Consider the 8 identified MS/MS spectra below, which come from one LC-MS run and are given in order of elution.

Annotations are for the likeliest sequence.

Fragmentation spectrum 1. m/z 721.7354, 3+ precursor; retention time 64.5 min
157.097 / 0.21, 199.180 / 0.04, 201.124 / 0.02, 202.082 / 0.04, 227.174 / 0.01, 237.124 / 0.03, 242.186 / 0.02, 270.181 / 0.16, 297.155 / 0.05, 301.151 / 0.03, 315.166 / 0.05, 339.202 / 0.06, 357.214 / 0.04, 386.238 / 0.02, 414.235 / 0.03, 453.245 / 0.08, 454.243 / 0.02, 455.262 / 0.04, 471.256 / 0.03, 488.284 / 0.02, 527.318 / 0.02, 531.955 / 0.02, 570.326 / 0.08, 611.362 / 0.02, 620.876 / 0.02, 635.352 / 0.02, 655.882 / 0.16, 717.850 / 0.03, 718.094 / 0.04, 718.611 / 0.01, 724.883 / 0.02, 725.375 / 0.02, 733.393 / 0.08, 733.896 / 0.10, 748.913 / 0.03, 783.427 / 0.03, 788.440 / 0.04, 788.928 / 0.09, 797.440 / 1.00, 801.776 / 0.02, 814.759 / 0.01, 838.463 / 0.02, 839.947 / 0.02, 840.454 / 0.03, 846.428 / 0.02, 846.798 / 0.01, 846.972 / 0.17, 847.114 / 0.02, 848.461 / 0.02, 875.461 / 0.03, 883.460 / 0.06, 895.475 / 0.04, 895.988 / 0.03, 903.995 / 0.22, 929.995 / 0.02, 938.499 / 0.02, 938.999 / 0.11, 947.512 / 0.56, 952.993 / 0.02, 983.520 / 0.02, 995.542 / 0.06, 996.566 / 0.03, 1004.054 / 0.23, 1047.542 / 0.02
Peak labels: 455.262: y4, 611.362: y5, 655.882: y11 2+, 748.913: y13 2+, 797.440: y14 2+, 846.972: y15 2+, 903.995: y16 2+, 947.512: y17 2+, 1004.054: y18 2+, 157.097: b1, 270.181: b2, 357.214: b3, 471.256: b4, 570.326: b5, 788.440: y14-H2O 2+, 788.928: y14-NH3 2+, 838.463: y15-NH3 2+, 895.475: y16-NH3 2+, 938.499: y17-H2O 2+, 938.999: y17-NH3 2+, 995.542: y18-NH3 2+, 339.202: b3-H2O, 453.245: b4-H2O, 242.186: a2, 199.180: internal-LI-CO, 201.124: internal-IS, 202.082: internal-SN, 227.174: internal-LI, 297.155: internal-ISN-H2O, 301.151: internal-SNV, 315.166: internal-ISN, 414.235: internal-ISNV
Top candidate: (carb)-IISNVPADSLIRTERPPNK (confident, 99%)
Chemical formula: C93H159N29O30; Monoisotopic mass: 2162.1808 Da; Protein: Tyrosine-protein kinase BAZ1B (BAZ1B, Q9UIG0); Stretches of unproven order: A7-D8, S9-E14, P16-K19

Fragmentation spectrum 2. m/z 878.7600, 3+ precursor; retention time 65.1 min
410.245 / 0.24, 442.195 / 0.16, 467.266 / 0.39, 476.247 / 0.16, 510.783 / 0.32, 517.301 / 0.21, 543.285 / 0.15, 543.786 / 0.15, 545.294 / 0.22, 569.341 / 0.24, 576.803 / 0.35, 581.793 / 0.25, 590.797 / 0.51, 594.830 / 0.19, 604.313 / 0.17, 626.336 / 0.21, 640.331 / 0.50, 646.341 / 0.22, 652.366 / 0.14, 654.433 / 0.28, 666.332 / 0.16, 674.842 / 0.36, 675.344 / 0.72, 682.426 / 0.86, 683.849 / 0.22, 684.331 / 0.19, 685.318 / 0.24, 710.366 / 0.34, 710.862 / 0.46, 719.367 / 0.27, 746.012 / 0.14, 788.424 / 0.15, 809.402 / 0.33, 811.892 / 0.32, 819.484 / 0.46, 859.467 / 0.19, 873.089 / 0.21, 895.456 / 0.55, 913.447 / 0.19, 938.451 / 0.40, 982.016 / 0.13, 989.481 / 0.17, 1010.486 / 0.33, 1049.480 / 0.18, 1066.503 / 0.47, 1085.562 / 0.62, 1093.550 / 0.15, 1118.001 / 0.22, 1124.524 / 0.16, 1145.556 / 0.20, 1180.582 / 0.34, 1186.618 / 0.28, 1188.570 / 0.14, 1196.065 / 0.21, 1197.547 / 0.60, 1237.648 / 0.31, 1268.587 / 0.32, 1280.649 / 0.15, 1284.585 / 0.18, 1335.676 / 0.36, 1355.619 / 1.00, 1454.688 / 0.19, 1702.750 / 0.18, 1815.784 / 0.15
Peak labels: 517.301: y4, 646.341: y5, 809.402: y6, 938.451: y7, 1066.503: y8, 1197.547: y9, 1268.587: y10, 1355.619: y11, 1454.688: y12, 1815.784: y15, 569.341: b5, 682.426: b6, 819.484: b7, 410.245: b7 2+, 467.266: b8 2+, 510.783: b9 2+, 1180.582: b10, 590.797: b10 2+, 640.331: b11 2+, 683.849: b12 2+, 719.367: b13 2+, 913.447: b16 2+, 1049.480: y8-NH3, 581.793: b10-H2O 2+, 674.842: b12-H2O 2+, 675.344: b12-NH3 2+, 710.366: b13-H2O 2+, 710.862: b13-NH3 2+, 654.433: a6, 873.089: p-NH3 3+
Top candidate: RLGELIHNSC(cam)VSAMQEYEEQLK (confident, 99%)
Chemical formula: C111H180N32O38S2; Monoisotopic mass: 2633.2578 Da; Protein: Chromodomain-helicase-DNA-binding protein 2 (CHD2, O14647); Stretches of unproven order: R1-L5, E19-K22

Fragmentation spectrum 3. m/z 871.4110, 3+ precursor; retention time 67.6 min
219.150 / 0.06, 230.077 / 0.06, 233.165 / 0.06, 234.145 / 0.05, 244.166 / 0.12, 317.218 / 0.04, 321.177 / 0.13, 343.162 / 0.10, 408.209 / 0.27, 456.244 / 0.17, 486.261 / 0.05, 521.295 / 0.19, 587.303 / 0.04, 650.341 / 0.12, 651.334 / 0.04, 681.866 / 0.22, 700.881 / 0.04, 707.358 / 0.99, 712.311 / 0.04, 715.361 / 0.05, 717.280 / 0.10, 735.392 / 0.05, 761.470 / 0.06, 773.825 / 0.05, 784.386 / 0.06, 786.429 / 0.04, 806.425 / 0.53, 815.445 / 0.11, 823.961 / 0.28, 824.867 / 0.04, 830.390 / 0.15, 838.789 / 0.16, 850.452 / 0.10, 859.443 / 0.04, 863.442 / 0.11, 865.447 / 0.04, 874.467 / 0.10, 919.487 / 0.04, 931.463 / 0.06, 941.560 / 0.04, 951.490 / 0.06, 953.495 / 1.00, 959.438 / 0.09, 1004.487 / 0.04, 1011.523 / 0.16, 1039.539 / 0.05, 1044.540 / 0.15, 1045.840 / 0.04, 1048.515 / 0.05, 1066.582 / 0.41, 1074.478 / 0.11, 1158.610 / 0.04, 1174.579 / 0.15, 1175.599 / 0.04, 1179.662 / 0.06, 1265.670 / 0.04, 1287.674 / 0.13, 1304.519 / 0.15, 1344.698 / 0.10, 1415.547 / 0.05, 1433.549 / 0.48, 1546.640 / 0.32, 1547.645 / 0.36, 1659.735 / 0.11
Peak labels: 234.145: y2, 321.177: y3, 408.209: y4, 521.295: y5, 650.341: y6, 707.358: y7, 806.425: y8, 953.495: y9, 1066.582: y10, 1179.662: y11, 486.261: b4, 587.303: b5, 715.361: b6, 830.390: b7, 959.438: b8, 1304.519: b11, 1433.549: b12, 717.280: b12 2+, 1546.640: b13, 773.825: b13 2+, 1659.735: b14, 1415.547: b12-H2O, 1547.645: b13 13C
Top candidate: KVEETQDEDDDELIFVGEISSSK (confident, 99%)
Chemical formula: C110H174N26O47; Monoisotopic mass: 2611.2025 Da; Protein: Zinc finger protein 280C (ZNF280C, Q8ND82); Stretches of unproven order: K1-E4, S22-K23

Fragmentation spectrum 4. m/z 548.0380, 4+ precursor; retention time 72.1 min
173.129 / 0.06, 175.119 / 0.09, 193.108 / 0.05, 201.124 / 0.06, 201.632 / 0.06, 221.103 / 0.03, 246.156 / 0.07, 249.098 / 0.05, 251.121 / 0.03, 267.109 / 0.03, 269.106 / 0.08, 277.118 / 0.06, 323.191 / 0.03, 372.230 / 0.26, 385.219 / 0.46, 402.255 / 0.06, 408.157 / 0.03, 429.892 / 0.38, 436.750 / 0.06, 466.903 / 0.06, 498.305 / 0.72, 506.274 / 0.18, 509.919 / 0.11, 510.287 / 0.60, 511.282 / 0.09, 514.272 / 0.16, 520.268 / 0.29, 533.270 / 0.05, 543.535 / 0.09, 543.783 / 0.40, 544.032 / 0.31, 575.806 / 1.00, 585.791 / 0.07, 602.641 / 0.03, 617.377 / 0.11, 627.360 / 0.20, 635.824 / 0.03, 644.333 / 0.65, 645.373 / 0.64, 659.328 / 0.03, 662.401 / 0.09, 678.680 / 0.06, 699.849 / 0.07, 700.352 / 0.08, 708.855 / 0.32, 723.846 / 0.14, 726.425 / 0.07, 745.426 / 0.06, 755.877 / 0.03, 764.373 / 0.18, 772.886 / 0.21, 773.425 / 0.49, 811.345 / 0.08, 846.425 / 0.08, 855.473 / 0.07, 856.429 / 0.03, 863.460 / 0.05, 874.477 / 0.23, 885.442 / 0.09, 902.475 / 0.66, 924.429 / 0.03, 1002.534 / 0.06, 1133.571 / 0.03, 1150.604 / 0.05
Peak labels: 175.119: y1, 246.156: y2, 402.255: y3, 201.632: y3 2+, 372.230: y6 2+, 436.750: y7 2+, 510.287: y8 2+, 1150.604: y9, 575.806: y9 2+, 644.333: y10 2+, 429.892: y10 3+, 708.855: y11 2+, 772.886: y12 2+, 846.425: y13 2+, 385.219: b3, 498.305: b4, 645.373: b5, 323.191: b5 2+, 773.425: b6, 902.475: b7, 520.268: b8 2+, 585.791: b9 2+, 659.328: b10 2+, 723.846: b11 2+, 514.272: y4-NH3, 726.425: y6-NH3, 855.473: y7-NH3, 1002.534: y8-NH3, 1133.571: y9-NH3, 635.824: y10-NH3 2+, 699.849: y11-H2O 2+, 700.352: y11-NH3 2+, 627.360: b5-H2O, 885.442: b7-NH3, 764.373: b12-H2O 2+, 617.377: a5, 874.477: a7, 543.535: p-H2O 4+, 543.783: p-NH3 4+, 249.098: internal-EH-H2O, 267.109: internal-EH, 269.106: internal-HM, 277.118: internal-FE, 408.157: internal-MFE, 544.032: p-NH3 4+ 13C
Top candidate: RLDLFQEHMFEVLERAR (confident, 99%)
Chemical formula: C97H153N29O27S; Monoisotopic mass: 2188.1211 Da; Protein: Protein polybromo-1 (PBRM1, Q86U86); Stretches of unproven order: R1-D3, V12-E14

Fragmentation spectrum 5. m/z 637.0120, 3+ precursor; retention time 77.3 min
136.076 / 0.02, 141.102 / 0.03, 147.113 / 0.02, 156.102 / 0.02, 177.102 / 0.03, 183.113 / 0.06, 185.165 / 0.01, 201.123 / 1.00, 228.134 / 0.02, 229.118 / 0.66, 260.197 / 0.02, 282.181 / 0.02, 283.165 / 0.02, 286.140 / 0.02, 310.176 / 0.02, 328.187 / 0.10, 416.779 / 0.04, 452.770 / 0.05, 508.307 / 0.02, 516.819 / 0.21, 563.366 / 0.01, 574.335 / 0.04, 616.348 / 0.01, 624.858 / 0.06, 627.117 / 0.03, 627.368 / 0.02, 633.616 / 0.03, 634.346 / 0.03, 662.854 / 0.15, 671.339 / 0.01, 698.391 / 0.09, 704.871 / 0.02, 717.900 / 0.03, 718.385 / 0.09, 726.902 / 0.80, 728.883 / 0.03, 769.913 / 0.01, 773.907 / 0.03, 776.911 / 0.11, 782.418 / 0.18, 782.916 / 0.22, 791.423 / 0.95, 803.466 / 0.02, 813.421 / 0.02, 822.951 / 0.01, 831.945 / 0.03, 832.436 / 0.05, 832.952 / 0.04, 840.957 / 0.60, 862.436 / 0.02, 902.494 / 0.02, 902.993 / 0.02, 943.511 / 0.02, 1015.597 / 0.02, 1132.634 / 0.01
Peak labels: 147.113: y1, 260.197: y2, 563.366: y4, 416.779: y6 2+, 516.819: y8 2+, 574.335: y9 2+, 624.858: y10 2+, 698.391: y11 2+, 726.902: y12 2+, 791.423: y13 2+, 840.957: y14 2+, 229.118: b2, 328.187: b3, 1015.597: y8-NH3, 508.307: y8-NH3 2+, 616.348: y10-NH3 2+, 717.900: y12-H2O 2+, 718.385: y12-NH3 2+, 782.418: y13-H2O 2+, 782.916: y13-NH3 2+, 831.945: y14-H2O 2+, 310.176: b3-H2O, 201.123: a2, 286.140: internal-VEG
Top candidate: DLVEGFTDAEIRRFIK (confident, 99%)
Chemical formula: C86H137N23O26; Monoisotopic mass: 1908.0105 Da; Protein: Chromodomain-helicase-DNA-binding protein 2 (CHD2, O14647); Stretches of unproven order: D1-L2, A9-E10, I11-R12, R13-F14

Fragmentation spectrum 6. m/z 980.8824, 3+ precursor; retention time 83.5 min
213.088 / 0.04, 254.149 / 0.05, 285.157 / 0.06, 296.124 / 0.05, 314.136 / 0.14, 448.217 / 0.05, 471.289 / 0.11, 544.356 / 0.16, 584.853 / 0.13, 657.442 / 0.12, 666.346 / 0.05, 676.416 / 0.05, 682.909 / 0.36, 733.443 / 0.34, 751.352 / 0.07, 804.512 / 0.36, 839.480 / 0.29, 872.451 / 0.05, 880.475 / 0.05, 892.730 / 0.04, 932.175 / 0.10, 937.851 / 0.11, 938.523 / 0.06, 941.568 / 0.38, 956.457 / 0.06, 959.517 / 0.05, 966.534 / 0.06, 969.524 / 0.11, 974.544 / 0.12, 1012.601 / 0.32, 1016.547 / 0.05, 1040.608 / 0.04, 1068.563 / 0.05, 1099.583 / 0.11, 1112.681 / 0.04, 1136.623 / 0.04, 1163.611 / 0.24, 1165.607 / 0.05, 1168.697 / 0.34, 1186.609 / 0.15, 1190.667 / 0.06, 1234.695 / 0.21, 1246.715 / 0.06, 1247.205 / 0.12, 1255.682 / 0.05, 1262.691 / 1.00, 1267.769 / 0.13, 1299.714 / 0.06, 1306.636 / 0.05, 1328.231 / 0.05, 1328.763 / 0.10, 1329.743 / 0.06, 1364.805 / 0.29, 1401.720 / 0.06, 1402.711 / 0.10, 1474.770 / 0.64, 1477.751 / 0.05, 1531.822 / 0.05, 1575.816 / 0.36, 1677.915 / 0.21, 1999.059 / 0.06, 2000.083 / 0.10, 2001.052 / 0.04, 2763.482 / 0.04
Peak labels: 544.356: y4, 657.442: y5, 804.512: y6, 941.568: y7, 471.289: y7 2+, 1012.601: y8, 1168.697: y10, 584.853: y10 2+, 1267.769: y11, 1364.805: y12, 682.909: y12 2+, 733.443: y13 2+, 1677.915: y15, 839.480: y15 2+, 1246.715: y22 2+, 1328.231: y23 2+, 285.157: b3, 448.217: b4, 959.517: b8, 1016.547: b9, 1163.611: b10, 1262.691: b11, 1474.770: b13, 1575.816: b14, 1999.059: b19, 1068.563: b20 2+, 1234.695: a11, 974.544: p-H2O 3+, 213.088: internal-PD, 254.149: internal-PVG, 296.124: internal-PDT-H2O, 314.136: internal-PDT
Top candidate: GVQYLIERGFVPDTPVGVAHFLLQRK via the M+1 peak (fairly confident, 90%)
Chemical formula: C137H215N37O35; Monoisotopic mass: 2938.6181 Da; Protein: IQ motif and SEC7 domain-containing protein 1 (IQSEC1, Q6DN90); Stretches of unproven order: G1-Q3, L5-R8, P12-D13, G17-V18, L23-K26

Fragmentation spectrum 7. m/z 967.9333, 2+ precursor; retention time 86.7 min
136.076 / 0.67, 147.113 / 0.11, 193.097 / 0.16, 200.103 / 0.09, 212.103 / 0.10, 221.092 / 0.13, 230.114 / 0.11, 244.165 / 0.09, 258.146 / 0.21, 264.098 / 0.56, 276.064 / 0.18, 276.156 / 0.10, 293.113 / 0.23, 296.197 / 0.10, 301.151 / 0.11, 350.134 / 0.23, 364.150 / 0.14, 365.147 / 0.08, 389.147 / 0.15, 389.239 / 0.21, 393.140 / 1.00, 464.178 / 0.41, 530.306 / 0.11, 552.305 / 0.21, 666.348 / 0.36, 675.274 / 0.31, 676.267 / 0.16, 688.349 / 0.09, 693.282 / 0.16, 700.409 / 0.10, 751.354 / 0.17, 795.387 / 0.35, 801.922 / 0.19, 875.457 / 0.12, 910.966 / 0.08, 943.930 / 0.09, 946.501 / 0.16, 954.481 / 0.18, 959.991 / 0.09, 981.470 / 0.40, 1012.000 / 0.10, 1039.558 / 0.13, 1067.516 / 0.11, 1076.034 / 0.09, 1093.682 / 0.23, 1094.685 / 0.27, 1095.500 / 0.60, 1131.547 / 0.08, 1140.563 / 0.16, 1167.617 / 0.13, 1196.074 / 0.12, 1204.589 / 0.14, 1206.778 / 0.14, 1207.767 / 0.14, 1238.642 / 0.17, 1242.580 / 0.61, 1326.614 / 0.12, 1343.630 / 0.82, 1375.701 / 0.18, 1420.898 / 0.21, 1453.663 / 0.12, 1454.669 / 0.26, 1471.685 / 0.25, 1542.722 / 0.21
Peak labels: 147.113: y1, 276.156: y2, 389.239: y3, 552.305: y4, 666.348: y5, 795.387: y6, 981.470: y7, 1242.580: y9, 1343.630: y10, 1471.685: y11, 1542.722: y12, 264.098: b2, 393.140: b3, 464.178: b4, 693.282: b6, 258.146: y2-H2O, 1453.663: y11-H2O, 1454.669: y11-NH3, 675.274: b6-H2O, 365.147: a3, 200.103: internal-AQ, 212.103: internal-QT-H2O, 230.114: internal-QT, 293.113: internal-YE, 301.151: internal-AQT, 364.150: internal-YEA, 136.076: immonium Y
Top candidate: (carb)-GYEAQTFNWENYLEK (confident, 99%)
Chemical formula: C88H119N21O29; Monoisotopic mass: 1933.8483 Da; Protein: Lethal(3)malignant brain tumor-like protein 2 (L3MBTL2, Q969R5); Stretches of unproven order: G1-Y2, F7-N8

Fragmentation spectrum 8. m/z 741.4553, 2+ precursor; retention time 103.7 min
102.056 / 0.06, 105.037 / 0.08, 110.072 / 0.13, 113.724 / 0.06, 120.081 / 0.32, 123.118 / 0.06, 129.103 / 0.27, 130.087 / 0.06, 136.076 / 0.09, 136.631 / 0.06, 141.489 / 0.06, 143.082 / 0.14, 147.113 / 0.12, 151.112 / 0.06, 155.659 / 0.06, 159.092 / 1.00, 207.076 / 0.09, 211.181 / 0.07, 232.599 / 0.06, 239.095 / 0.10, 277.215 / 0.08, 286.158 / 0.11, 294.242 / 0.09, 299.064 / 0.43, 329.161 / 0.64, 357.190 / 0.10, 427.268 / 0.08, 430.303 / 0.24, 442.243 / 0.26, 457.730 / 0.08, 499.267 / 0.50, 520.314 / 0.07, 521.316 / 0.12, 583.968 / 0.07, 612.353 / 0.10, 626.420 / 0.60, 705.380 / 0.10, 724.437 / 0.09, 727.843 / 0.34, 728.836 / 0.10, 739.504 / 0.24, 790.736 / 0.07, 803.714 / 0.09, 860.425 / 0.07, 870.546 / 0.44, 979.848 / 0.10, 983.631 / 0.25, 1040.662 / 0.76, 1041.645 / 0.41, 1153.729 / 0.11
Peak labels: 147.113: y1, 430.303: y4, 626.420: y6, 739.504: y7, 870.546: y8, 983.631: y9, 1040.662: y10, 1153.729: y11, 143.082: b1, 329.161: b2, 442.243: b3, 499.267: b4, 612.353: b5, 129.103: y1-H2O, 130.087: y1-NH3, 427.268: y8-NH3 2+, 357.190: internal-WLG, 159.092: immonium W
Top candidate: (carb)-VWLGIMLPVLGIK (fairly confident, 90%)
Chemical formula: C72H120N16O15S; Monoisotopic mass: 1480.8840 Da; Protein: Transmembrane protein 214 (TMEM214, Q6NUQ4); Stretches of unproven order: P8-V9, L10-I12

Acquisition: organism=Homo sapiens. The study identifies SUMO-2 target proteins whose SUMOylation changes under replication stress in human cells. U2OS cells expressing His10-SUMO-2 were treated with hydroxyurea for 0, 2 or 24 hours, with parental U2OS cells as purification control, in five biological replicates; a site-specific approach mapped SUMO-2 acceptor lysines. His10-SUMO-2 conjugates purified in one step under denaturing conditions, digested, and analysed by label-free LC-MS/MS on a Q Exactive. Conditions of this sample: strain: U2OS; treatment: hydroxyurea; time: 24 h; extract: His10-SUMO-2 conjugate purification (denaturing). Digestion protease: trypsin. The fragments were produced by HCD.